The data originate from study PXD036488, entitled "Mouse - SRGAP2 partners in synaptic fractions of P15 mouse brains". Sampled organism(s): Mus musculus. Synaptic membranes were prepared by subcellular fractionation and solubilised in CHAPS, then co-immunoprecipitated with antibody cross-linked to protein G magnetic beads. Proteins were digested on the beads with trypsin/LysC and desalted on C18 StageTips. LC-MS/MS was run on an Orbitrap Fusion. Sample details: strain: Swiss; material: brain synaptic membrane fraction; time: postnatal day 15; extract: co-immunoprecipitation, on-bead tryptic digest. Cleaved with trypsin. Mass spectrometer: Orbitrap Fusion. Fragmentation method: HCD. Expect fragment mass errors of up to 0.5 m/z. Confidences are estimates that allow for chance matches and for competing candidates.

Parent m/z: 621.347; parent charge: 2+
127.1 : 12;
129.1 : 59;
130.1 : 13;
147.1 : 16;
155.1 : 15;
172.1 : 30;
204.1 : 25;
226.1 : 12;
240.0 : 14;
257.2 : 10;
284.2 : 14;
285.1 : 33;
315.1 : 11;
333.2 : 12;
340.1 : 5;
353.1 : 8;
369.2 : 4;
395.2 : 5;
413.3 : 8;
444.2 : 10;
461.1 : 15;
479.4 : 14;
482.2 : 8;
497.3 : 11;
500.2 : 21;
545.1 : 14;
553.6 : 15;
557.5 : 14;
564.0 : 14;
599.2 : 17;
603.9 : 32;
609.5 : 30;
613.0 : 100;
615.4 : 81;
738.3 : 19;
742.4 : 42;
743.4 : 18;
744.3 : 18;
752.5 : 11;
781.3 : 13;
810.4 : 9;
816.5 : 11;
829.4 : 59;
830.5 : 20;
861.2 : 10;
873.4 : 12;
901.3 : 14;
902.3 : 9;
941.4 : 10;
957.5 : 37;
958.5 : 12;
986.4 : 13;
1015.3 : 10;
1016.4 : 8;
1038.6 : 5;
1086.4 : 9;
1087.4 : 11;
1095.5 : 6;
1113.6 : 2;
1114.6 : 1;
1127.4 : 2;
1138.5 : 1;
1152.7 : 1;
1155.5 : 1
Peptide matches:
#1 NGLKSPAIQEGK (confidence 99%)
Explained intensity: 45%
Bonds covered: 8 of 11
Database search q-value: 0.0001
Taxon: Mus musculus
Precursor neutral mass: 1240.679 Da
Residues whose order the peaks leave open: N1-G2, P6-I8
Matched peaks:
ion	m/z
y1-H2O	129.1
y1	147.1
b2-NH3	155.1
b2	172.1
y2	204.1
a3	257.2
b3	285.1
y3-H2O	315.1
y3	333.2
b4-H2O	395.2
b4	413.3
y4-NH3	444.2
y4	461.1
y9++	479.4
b5-H2O	482.2
b5	500.2
y7	742.4
y7 iso1	743.4
y8	829.4
y8 iso1	830.5
y9	957.5
y9 iso1	958.5
b10	1038.6
b11	1095.5